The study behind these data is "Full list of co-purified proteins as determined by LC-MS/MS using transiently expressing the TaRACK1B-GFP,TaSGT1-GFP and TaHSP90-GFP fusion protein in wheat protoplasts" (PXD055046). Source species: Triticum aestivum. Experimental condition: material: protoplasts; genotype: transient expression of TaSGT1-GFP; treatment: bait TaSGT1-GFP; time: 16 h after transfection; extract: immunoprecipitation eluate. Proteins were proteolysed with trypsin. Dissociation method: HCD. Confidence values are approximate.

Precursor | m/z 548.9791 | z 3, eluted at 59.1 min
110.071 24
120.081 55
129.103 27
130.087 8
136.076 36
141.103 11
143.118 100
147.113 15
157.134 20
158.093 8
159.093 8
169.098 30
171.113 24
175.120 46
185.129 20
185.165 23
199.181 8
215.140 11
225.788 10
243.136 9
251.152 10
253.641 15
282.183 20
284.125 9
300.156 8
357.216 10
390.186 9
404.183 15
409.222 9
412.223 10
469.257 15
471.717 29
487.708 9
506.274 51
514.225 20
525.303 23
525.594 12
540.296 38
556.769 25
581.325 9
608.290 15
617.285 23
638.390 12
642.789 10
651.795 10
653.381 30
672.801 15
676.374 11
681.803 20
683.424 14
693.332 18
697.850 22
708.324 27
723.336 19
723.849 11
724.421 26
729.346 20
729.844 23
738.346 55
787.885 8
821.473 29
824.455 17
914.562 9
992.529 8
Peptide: KDPALLADPALAFFR
Conf.: 0.90
Modifications: none
Precursor error: +7.3 ppm
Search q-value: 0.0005
Measured neutral mass: 1643.915 Da
What each peak is:
110.071 24 ?
120.081 55 imm F
129.103 27 ?
130.087 8 ?
136.076 36 ?
141.103 11 ?
143.118 100 ?
147.113 15 ?
157.134 20 ?
158.093 8 y1-17
159.093 8 ?
169.098 30 ?
171.113 24 ?
175.120 46 y1
185.129 20 ?
185.165 23 ?
199.181 8 ?
215.140 11 ?
225.788 10 ?
243.136 9 ?
251.152 10 ?
253.641 15 ?
282.183 20 internal PAL
284.125 9 internal DPA
300.156 8 internal LAD
357.216 10 ?
390.186 9 ?
404.183 15 ?
409.222 9 ?
412.223 10 b4
469.257 15 y3
471.717 29 ?
487.708 9 ?
506.274 51 ?
514.225 20 ?
525.303 23 b5
525.594 12 ?
540.296 38 y4
556.769 25 ?
581.325 9 ?
608.290 15 ?
617.285 23 ?
638.390 12 b6
642.789 10 ?
651.795 10 ?
653.381 30 y5
672.801 15 ?
676.374 11 ?
681.803 20 ?
683.424 14 ?
693.332 18 ?
697.850 22 ?
708.324 27 ?
723.336 19 ?
723.849 11 ?
724.421 26 y6
729.346 20 ?
729.844 23 ?
738.346 55 ?
787.885 8 ?
821.473 29 y7
824.455 17 b8
914.562 9 ?
992.529 8 ?